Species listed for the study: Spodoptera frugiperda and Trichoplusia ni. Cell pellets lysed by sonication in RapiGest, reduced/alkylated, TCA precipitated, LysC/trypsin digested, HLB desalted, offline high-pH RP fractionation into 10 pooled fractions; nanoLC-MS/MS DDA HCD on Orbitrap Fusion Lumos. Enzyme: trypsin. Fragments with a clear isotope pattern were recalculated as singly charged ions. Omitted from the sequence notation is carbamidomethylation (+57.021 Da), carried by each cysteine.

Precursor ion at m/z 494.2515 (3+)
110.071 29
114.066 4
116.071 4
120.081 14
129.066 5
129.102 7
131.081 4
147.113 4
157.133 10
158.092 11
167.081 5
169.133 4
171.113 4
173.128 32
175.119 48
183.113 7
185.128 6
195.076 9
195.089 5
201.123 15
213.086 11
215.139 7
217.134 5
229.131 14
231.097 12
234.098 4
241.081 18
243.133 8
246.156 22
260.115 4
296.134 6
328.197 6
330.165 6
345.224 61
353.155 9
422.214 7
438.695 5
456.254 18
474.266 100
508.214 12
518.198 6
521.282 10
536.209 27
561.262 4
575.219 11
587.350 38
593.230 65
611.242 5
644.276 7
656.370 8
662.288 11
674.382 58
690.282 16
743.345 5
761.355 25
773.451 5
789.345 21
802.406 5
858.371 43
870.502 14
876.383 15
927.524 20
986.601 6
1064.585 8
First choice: EEGTHGPVSLEVAR
Match confidence: 99%
Next best: none
Modified residues: none; Molecular formula: C62H101N19O23; Error: +0.6 ppm; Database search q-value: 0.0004; Source protein: Protein zwilch (SFRICE_004329, A0A2H1WC84); Neutral mass: 1479.733 Da
Matched peaks: 175.119 = y1 +R; 246.156 = y2 +A; 345.224 = y3 +V; 474.266 = y4 +E; 587.350 = y5 +L; 674.382 = y6 +S; 773.451 = y7 +V; 870.502 = y8 +P; 927.524 = y9 +G; 1064.585 = y10 +H; 611.242 = b6; 158.092 = y1-NH3; 229.131 = y2-NH3; 328.197 = y3-NH3; 456.254 = y4-H2O; 656.370 = y6-H2O; 241.081 = b2-H2O; 536.209 = b5-H2O; 593.230 = b6-H2O; 690.282 = b7-H2O; 789.345 = b8-H2O; 876.383 = b9-H2O; 438.695 = b9-H2O(2+); 231.097 = a2; 171.113 = int VA; 173.128 = int SL-CO; 183.113 = int SL-H2O; 195.089 = int HG; 201.123 = int SL; 215.139 = int LE-CO; 243.133 = int LE; 296.134 = int GTH; 330.165 = int SLE; 353.155 = int GTHG; 110.071 = immonium H